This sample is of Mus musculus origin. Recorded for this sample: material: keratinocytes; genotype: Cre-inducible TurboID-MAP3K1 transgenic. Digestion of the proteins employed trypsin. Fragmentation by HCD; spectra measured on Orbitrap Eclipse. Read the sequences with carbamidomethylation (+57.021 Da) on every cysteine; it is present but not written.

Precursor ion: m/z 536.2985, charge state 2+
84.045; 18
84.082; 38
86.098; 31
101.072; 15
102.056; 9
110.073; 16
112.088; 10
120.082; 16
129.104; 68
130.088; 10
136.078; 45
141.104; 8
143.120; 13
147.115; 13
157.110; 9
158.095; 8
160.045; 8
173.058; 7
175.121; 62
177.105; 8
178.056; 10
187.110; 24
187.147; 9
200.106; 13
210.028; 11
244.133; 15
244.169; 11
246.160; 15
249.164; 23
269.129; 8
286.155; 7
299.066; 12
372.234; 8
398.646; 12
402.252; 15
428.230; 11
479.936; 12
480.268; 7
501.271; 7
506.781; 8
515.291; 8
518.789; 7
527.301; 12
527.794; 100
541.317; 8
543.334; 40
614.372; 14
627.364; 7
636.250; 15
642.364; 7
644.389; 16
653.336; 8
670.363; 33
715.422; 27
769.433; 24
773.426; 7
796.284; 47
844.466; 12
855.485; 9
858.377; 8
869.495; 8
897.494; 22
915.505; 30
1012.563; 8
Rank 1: RAAELEVQR (confidence 0.99)
Mods: none | Formula: C44H78N16O15 | Mass error: -0.8 ppm | Intensity explained: 43% | Bond coverage: 8 of 8 | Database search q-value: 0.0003 | Protein's organism: Mus musculus | Order taken from the database: none
Peak assignments: 84.05 E-18 immonium | 86.10 L/I immonium | 101.07 Q immonium | 102.06 E immonium | 112.09 R-17 immonium | 157.11 y1-18 | 158.10 y1-17 | 175.12 y1 | 286.16 y2-17 | 402.25 y3 | 428.23 b4 | 527.30 prec-18^2 | 527.79 prec-17^2 | 541.32 b5 | 642.36 a6 | 644.39 y5 | 653.34 b6-17 | 670.36 b6 | 769.43 b7 | 773.43 y6 | 844.47 y7 | 869.50 a8 | 897.49 b8 | 915.51 y8